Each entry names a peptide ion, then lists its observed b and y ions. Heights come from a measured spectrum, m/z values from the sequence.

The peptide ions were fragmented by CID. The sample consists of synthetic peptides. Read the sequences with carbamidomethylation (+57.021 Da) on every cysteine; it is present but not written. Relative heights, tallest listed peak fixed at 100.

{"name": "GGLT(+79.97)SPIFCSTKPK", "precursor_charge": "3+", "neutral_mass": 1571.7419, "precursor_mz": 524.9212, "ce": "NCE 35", "peakList": [[186.634, 1, "y3^2"], [228.134, 9, "b3"], [237.158, 2, "y4^2"], [244.166, 8, "y2"], [280.674, 4, "y5^2"], [360.689, 14, "y6^2"], [372.261, 4, "y3"], [409.148, 10, "b4"], [434.223, 25, "y7^2"], [473.308, 21, "y4"], [490.765, 6, "y8^2"], [496.180, 14, "b5"], [539.292, 44, "y9^2"], [560.340, 23, "y5"], [582.808, 100, "y10^2"], [593.233, 4, "b6"], [665.299, 5, "b12^2"], [673.315, 37, "y11^2"], [706.317, 12, "b7"], [713.825, 3, "b13^2"], [720.371, 16, "y6"], [729.857, 5, "y12^2"], [758.367, 5, "y13^2"], [853.386, 2, "b8"], [867.439, 5, "y7"]]}

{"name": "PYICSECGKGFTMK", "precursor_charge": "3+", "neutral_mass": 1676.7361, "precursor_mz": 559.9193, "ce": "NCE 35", "peakList": [[261.123, 14, "b2"], [278.153, 1, "y2"], [374.207, 4, "b3"], [379.201, 2, "y3"], [384.707, 2, "y7^2"], [464.723, 10, "y8^2"], [526.269, 4, "y4"], [529.244, 3, "y9^2"], [534.238, 5, "b4"], [548.234, 12, "b9^2"], [572.760, 6, "y10^2"], [583.291, 7, "y5"], [621.270, 3, "b5"], [652.775, 41, "y11^2"], [700.802, 8, "b12^2"], [709.317, 100, "y12^2"], [711.386, 3, "y6"], [750.313, 3, "b6"], [766.323, 3, "b13^2"], [768.407, 3, "y7"], [790.849, 48, "y13^2"], [928.438, 3, "y8"], [1144.513, 2, "y10"]]}

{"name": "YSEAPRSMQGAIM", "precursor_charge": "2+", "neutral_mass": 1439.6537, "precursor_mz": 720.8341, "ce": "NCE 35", "peakList": [[251.103, 2, "b2"], [263.142, 8, "y2"], [380.145, 2, "b3"], [391.201, 2, "y4"], [451.182, 8, "b4"], [519.260, 3, "y5"], [525.737, 2, "b9^2"], [554.248, 3, "b10^2"], [589.767, 55, "b11^2"], [595.786, 3, "y11^2"], [639.302, 2, "y12^2"], [646.309, 100, "b12^2"], [704.336, 5, "b6"], [791.368, 1, "b7"], [922.409, 6, "b8"], [990.486, 30, "y9"], [1050.467, 13, "b9"], [1061.523, 6, "y10"], [1107.489, 3, "b10"], [1178.526, 38, "b11"], [1190.566, 2, "y11"], [1291.610, 3, "b12"]]}

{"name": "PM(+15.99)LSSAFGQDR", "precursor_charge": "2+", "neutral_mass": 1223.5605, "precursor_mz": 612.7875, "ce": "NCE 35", "peakList": [[175.119, 2, "y1"], [245.095, 35, "b2"], [290.146, 3, "y2"], [358.180, 26, "b3"], [418.204, 4, "y3"], [445.212, 12, "b4"], [475.226, 31, "y4"], [490.743, 2, "y9^2"], [532.244, 5, "b5"], [564.261, 7, "y10^2"], [603.281, 43, "b6"], [622.294, 29, "y5"], [693.331, 21, "y6"], [750.349, 6, "b7"], [780.363, 39, "y7"], [867.396, 72, "y8"], [935.429, 3, "b9"], [980.480, 100, "y9"], [1050.456, 11, "b10"], [1127.515, 8, "y10"]]}

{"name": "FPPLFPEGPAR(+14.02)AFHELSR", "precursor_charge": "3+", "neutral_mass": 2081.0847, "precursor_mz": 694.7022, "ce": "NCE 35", "peakList": [[245.128, 3, "b2"], [455.265, 2, "b4"], [599.328, 2, "y10^2"], [602.334, 6, "b5"], [627.839, 5, "y11^2"], [740.886, 22, "y13^2"], [789.914, 2, "b14^2"], [814.421, 11, "y14^2"], [828.429, 1, "b7"], [854.436, 1, "b15^2"], [859.442, 2, "y7"], [870.963, 3, "y15^2"], [910.978, 5, "b16^2"], [919.489, 100, "y16^2"], [968.015, 1, "y17^2"]]}

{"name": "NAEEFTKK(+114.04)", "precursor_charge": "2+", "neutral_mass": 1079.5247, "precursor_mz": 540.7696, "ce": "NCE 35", "peakList": [[186.087, 19, "b2"], [261.156, 42, "y1"], [315.130, 43, "b3"], [383.708, 2, "y5^2"], [389.251, 29, "y2"], [410.695, 13, "b7^2"], [444.173, 49, "b4"], [448.230, 10, "y6^2"], [483.748, 100, "y7^2"], [490.298, 52, "y3"], [591.241, 15, "b5"], [637.367, 90, "y4"], [692.289, 14, "b6"], [766.409, 88, "y5"], [820.384, 24, "b7"], [895.452, 36, "y6"], [966.489, 4, "y7"]]}

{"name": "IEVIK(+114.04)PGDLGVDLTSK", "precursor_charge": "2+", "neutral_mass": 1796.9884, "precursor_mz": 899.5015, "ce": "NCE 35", "peakList": [[342.202, 7, "b3"], [448.277, 1, "y4"], [455.286, 10, "b4"], [563.304, 3, "y5"], [662.372, 1, "y6"], [672.362, 14, "y12^2"], [697.424, 32, "b5"], [719.393, 4, "y7"], [728.904, 6, "y13^2"], [778.438, 10, "y14^2"], [832.477, 7, "y8"], [842.959, 8, "y15^2"], [947.504, 1, "y9"], [966.525, 2, "b8"], [1004.526, 3, "y10"], [1079.609, 2, "b9"], [1101.579, 100, "y11"], [1235.699, 2, "b11"], [1343.717, 10, "y12"], [1350.726, 1, "b12"], [1456.801, 1, "y13"], [1463.810, 1, "b13"]]}